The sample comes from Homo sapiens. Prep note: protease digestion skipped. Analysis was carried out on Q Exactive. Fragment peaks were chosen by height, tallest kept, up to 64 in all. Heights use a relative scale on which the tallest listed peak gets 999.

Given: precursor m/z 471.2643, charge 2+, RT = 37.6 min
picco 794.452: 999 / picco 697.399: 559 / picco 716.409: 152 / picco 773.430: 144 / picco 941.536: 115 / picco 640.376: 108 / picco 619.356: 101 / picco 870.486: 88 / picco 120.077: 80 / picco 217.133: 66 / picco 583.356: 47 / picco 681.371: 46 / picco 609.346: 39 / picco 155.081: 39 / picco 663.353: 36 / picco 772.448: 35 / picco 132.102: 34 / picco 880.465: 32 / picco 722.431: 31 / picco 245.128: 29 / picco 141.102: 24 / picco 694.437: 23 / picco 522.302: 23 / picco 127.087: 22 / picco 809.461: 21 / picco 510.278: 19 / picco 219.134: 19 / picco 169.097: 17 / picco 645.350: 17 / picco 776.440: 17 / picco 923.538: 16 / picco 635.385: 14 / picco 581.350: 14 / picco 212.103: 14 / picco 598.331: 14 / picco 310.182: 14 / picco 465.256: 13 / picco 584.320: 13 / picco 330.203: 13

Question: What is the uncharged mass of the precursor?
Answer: Applying (m/z − 1.00728) × 2 yields 940.514 Da.

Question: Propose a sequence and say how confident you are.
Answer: FPGGPRPTL (99%)

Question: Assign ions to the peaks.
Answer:
- 132.102: y1
- 330.203: y3
- 583.356: y5
- 640.376: y6
- 697.399: y7
- 794.452: y8
- 245.128: b2
- 776.440: y8-H2O
- 217.133: a2
- 127.087: int(PG-CO)
- 155.081: int(PG)
- 212.103: int(PGG)
- 465.256: int(PGGPR)
Probably mixed in: APGPPISRF (2+), giving b2 169.097, y4 522.302, y5 619.356, y6 716.409, y7 773.430, y8 870.486